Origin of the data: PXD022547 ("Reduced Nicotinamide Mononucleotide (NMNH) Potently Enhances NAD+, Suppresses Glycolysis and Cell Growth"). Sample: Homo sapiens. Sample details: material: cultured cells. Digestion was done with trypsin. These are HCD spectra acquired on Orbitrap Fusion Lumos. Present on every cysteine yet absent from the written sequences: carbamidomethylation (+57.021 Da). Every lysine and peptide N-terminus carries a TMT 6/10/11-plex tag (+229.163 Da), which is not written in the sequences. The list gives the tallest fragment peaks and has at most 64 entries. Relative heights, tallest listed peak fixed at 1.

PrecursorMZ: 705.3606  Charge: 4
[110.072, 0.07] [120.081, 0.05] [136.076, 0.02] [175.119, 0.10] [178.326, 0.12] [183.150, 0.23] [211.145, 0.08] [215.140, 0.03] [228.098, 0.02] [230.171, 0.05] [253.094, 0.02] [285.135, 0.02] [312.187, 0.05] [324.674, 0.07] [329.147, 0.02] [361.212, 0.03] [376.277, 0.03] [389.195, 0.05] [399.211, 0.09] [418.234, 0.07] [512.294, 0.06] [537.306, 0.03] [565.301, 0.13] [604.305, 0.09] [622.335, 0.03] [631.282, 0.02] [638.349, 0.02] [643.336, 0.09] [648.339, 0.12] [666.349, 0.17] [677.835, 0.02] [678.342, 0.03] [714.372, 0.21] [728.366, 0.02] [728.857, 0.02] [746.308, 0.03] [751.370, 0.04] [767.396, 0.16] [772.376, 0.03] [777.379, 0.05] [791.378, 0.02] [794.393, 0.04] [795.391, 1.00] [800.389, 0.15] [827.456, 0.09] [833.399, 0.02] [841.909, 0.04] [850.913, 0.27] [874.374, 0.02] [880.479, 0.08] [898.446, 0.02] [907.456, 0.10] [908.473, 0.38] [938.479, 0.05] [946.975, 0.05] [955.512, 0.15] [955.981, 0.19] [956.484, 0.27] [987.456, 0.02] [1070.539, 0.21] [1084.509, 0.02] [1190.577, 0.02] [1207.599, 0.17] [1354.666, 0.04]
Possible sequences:
- MGFTELPLTGSTFHDQIAMLSHR | 99%
Elemental formula: C122[13C]4H197N32[15N]O36S2 | Mass error: -0.4 ppm | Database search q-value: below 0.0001 | Residues whose order the peaks leave open: G10-S11, S21-H22
Peak annotations: 110.072 [imm(H)]; 120.081 [imm(F)]; 175.119 [y1]; 183.150 [internal-LP-CO]; 211.145 [internal-LP]; 215.140 [internal-LT]; 230.171 [tag ion]; 253.094 [internal-HD]; 285.135 [internal-FH]; 361.212 [b1]; 399.211 [y3]; 418.234 [b2]; 512.294 [y4]; 537.306 [a3]; 565.301 [b3]; 604.305 [y10++]; 638.349 [a4]; 643.336 [y5]; 648.339 [b4-H2O]; 666.349 [b4]; 677.835 [y11++]; 678.342 [y11++ isotope]; 714.372 [y6]; 728.366 [y12++]; 767.396 [a5]; 777.379 [b5-H2O]; 791.378 [y14-H2O++]; 795.391 [b5]; 800.389 [y14++]; 827.456 [y7]; 841.909 [y15-H2O++]; 850.913 [y15++]; 880.479 [a6]; 898.446 [y16-H2O++]; 907.456 [y16++]; 908.473 [b6]; 946.975 [y17-H2O++]; 955.512 [y8]; 955.981 [y17++]; 956.484 [y17++ isotope]; 1070.539 [y9]; 1190.577 [y10-NH3]; 1207.599 [y10]; 1354.666 [y11]